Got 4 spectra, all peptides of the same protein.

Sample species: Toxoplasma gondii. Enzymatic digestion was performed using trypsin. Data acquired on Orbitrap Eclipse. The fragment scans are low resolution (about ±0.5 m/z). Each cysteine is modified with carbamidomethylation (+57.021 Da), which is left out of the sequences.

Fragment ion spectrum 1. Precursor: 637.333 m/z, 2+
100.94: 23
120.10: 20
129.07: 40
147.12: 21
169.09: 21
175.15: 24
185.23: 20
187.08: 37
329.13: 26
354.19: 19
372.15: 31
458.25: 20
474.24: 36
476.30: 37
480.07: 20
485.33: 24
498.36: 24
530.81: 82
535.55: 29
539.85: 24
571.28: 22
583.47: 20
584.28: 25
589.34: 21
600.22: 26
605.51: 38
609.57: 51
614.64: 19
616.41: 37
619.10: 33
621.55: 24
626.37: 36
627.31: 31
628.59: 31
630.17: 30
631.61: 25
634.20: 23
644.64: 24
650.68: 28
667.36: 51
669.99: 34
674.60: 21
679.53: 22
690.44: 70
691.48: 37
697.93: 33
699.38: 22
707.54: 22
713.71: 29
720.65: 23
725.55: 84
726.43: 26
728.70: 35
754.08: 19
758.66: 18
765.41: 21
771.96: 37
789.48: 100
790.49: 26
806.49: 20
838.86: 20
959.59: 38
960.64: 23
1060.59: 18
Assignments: y1 +R (175.15), y4 +GM(ox)P (476.30), y5 +L (589.34), y6 +T (690.44), y7 +V (789.48), y9 +GI (959.59), b2 +AD (187.08), b4 +QG (372.15), b5 +I (485.33), b6 +V (584.28), y4-H2O (458.25), y5-H2O (571.28), b2-H2O (169.09), b4-H2O (354.19), b7-H2O (667.36), precursor-H2O++ (628.59), y6 M+1 (691.48), y7 M+1 (790.49), y9 M+1 (960.64)
Suggested sequence: ADQGIVTLGM(ox)PR, 99%

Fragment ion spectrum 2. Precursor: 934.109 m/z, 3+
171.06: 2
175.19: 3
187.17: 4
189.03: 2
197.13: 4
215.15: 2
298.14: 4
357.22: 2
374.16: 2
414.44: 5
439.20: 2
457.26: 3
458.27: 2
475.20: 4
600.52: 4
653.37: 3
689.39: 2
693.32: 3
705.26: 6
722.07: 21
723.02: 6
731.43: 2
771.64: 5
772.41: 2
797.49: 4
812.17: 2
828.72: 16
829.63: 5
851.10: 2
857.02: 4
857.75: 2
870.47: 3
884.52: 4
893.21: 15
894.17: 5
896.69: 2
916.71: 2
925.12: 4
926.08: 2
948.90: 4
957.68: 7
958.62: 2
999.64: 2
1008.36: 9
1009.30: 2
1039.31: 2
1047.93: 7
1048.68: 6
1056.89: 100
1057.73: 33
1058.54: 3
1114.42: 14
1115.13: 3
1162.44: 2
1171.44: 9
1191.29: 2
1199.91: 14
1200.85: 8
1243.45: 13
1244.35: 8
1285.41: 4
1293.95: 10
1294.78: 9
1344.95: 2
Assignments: y1 +R (175.19), y12++ (600.52), y14++ +GE (693.32), y15++ +G (722.07), y16++ +V (771.64), y17++ +N (828.72), y18++ +E (893.21), y19++ +E (957.68), y20++ +T (1008.36), y21++ +P (1056.89), y22++ +D (1114.42), y23++ +N (1171.44), y25++ +SG (1243.45), y26++ +T (1293.95), b2 +LT (215.15), b7 (689.39), b2-H2O (197.13), b3-H2O (298.14), b9-NH3 (870.47), a2 (187.17), y24++ or y12 (1199.91)
Suggested sequence: LTTSGNDPTEENVGGEANTSAGQRPAAR, 99%

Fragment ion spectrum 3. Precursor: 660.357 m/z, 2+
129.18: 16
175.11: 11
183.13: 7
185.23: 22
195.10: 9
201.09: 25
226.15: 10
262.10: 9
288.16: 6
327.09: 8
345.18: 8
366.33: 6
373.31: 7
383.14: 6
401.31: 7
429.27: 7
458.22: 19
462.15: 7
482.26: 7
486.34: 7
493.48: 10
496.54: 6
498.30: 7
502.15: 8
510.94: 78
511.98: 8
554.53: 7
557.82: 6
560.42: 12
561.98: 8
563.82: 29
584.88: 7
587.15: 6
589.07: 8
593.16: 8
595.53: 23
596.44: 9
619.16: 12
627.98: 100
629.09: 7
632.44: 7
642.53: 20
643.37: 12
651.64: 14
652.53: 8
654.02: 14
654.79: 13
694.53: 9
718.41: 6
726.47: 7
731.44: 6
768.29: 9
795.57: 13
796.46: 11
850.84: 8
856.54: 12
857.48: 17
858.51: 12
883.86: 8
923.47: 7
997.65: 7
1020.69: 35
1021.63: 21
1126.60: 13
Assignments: y1 +R (175.11), y2 +S (262.10), y4 +PV (458.22), y5 +H (595.53), y6 +V (694.53), y7 +T (795.57), y8 +Q (923.47), y9 +P (1020.69), y9++ (510.94), y10++ +V (560.42), b2 +EA (201.09), b2-H2O (183.13), precursor-H2O++ (651.64), y5 M+1 (596.44), y9 M+1 (1021.63)
Suggested sequence: EAVPQTVHPVSR, 99%

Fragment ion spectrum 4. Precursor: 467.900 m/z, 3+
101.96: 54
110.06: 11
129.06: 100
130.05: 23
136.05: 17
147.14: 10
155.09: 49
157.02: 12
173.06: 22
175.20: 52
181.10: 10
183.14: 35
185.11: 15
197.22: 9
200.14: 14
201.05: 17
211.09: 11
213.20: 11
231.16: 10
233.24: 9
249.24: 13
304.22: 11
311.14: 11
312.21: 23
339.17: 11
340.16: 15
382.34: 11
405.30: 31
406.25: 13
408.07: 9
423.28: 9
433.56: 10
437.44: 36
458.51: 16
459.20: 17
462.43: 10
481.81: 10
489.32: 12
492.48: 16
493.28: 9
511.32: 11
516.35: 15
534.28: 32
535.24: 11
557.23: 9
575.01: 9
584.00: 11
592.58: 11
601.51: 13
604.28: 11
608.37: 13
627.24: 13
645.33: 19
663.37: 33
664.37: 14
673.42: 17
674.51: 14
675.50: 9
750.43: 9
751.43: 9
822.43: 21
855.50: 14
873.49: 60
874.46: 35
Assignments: y1 +R (175.20), y2 +E (304.22), y3 +T (405.30), y4 +E (534.28), y5 +E (663.37), y7 +PL (873.49), y7++ (437.44), y10++ +EAK (601.51), b2 +EA (201.05), y4-H2O (516.35), y5-H2O (645.33), b2-H2O (183.14), b3-H2O (312.21), b5-H2O (511.32), b6-H2O (608.37), y4 M+1 (535.24), y5 M+1 (664.37), y7 M+1 (874.46)
Suggested sequence: EAEAKPLEETER, 99%

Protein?
Uncharacterized protein (TGME49_285140, S8F519).